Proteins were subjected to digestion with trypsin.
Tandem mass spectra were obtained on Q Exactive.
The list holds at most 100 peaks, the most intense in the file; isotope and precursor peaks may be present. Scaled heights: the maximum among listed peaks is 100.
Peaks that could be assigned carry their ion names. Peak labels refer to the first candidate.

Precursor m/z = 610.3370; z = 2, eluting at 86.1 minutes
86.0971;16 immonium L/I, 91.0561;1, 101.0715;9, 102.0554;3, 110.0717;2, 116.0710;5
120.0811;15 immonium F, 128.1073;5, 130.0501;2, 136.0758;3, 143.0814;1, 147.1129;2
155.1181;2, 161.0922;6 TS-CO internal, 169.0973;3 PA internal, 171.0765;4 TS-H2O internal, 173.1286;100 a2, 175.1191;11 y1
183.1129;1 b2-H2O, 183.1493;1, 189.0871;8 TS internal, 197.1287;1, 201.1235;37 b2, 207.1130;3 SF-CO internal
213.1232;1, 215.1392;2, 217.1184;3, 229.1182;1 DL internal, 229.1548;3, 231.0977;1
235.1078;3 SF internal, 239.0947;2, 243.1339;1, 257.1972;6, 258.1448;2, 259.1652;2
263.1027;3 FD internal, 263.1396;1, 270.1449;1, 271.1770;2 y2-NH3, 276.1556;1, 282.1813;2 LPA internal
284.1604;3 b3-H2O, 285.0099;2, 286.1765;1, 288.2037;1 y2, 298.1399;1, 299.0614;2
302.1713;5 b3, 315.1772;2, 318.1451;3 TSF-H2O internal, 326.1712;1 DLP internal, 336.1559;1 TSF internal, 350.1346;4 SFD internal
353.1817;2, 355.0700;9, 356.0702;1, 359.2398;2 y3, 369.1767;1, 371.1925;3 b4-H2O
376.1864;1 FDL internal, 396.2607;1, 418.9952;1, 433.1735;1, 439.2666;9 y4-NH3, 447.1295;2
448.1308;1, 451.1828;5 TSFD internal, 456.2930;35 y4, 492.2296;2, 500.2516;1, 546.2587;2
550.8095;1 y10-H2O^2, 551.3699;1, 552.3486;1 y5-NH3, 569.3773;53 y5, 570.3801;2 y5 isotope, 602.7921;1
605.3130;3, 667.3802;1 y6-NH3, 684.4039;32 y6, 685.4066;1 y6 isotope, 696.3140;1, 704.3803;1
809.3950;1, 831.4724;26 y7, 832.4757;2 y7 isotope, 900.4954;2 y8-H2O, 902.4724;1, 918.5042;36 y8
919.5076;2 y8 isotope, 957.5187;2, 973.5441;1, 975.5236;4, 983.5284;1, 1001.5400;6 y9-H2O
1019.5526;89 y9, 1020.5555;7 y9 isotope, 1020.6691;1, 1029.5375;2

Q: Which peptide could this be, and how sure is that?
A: TVTSFDLPALR
Certainty: firm